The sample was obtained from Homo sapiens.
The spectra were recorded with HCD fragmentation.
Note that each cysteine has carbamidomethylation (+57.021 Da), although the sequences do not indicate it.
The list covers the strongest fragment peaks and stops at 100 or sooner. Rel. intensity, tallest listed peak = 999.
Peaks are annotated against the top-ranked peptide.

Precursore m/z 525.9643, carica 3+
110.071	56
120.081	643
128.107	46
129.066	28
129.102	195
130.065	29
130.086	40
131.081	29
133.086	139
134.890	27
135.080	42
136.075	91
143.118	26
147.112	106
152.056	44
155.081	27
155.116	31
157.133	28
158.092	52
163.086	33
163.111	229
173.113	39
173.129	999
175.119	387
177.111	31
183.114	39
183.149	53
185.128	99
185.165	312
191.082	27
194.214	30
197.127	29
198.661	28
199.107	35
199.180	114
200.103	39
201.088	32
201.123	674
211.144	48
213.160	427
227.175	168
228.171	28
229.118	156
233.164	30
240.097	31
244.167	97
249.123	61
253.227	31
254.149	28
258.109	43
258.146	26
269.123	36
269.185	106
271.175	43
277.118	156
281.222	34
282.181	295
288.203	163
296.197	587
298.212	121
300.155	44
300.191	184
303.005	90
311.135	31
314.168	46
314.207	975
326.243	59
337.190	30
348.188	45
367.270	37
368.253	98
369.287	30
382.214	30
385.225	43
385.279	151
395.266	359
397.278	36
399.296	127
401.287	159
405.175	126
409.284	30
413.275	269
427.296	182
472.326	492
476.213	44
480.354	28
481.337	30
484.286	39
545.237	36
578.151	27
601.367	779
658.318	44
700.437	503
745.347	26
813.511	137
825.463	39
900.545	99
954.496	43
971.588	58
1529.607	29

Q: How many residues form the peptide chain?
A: Its length is 14 residues.

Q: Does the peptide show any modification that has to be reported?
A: No.

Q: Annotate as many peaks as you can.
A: y1 +R 175.119 | y2 +L 288.203 | y3 +L 401.287 | y4 +A 472.326 | y5 +E 601.367 | y6 +V 700.437 | y7 +I 813.511 | y8 +S 900.545 | y9 +A 971.588 | b2 +SI 201.123 | b3 +F 348.188 | y1-NH3 158.092 | y2-NH3 271.175 | b2-H2O 183.114 | b6-H2O 658.318 | b7-H2O 745.347 | a2 173.129 | int AL-CO 157.133 | int AL 185.128 | int IV-CO 185.165 | int LL-CO 199.180 | int QA 200.103 | int EA 201.088 | int IV 213.160 | int LL 227.175 | int VE 229.118 | int EQ-H2O 240.097 | int FE-CO 249.123 | int EQ 258.109 | int FE 277.118 | int SIV-H2O 282.181 | int ALL 298.212 | int VEA 300.155 | int SIV 300.191 | int EAL 314.168 | int FEQ 405.175 | int FEQA 476.213 | imm(F) 120.081

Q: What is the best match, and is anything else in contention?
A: SIFEQASIVEALLR - 99%

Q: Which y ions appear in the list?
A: y1, y2, y3, y4, y5, y6, y7, y8 and y9.